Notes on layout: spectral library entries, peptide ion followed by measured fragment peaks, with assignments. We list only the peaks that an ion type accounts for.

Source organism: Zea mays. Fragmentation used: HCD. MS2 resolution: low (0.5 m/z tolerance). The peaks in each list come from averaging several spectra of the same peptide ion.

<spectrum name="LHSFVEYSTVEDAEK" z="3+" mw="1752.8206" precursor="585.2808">
<productMz>136.1 713.5 591.4 690.4 791.5 251.2 878.5 462.4 347.3 695.5 792.5 876.6 147.2 573.4 714.4 338.3 467.3 445.3 485.3 223.2 276.2 691.5 592.4 1041.6 566.4 945.6 556.5 879.5 320.3 858.5 877.6 233.2 468.3</productMz>
<height>100 58 55 48 40 38 35 20 19 15 15 15 15 14 14 12 11 11 11 10 9 9 9 9 8 8 8 8 7 6 5 4 4</height>
<ann>"imm(Y)" "b_6" "y_5" "y_6" "y_7" "b_2" "y_8" "y_4" "y_3" "b_6-H2O or b_12-H2O++" "y_7 iso1" "b_7" "y_1" "y_5-H2O or b_10-H2O++" "b_6 iso1" "b_3" "b_4-H2O" "y_4-NH3" "b_4" "a_2" "y_2" "y_6 iso1" "y_5 iso1" "y_9" "b_5-H2O" "b_8-H2O" "a_5" "y_8 iso1" "b_3-H2O" "b_7-H2O" "b_7 iso1" "b_2-H2O" "b_4-H2O iso1"</ann>
</spectrum>
Confidence: 99%

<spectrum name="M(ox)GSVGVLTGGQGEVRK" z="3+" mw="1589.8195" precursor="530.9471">
<productMz>830.6 931.6 588.4 466.4 522.7 601.1 205.1 402.4 773.5 1044.6 415.9 274.2 831.6 147.1 932.6 650.6 716.4 292.1 303.3 589.5 572.5 547.4 448.3 694.1</productMz>
<height>100 96 71 65 58 55 46 45 34 33 29 27 26 25 25 24 20 18 16 14 14 13 12 12</height>
<ann>"y_8" "y_9" "y_5" "y_9++" "y_10++" "y_12++" "b_2" "y_3" "y_7" "y_10" "y_8++" "b_3-H2O or b_6++" "y_8 iso1" "y_1" "y_9 iso1" "y_13++" "y_6" "b_3" "y_2" "y_5 iso1" "y_11++" "b_6" "b_5" "y_14++"</ann>
</spectrum>
Confidence: 99%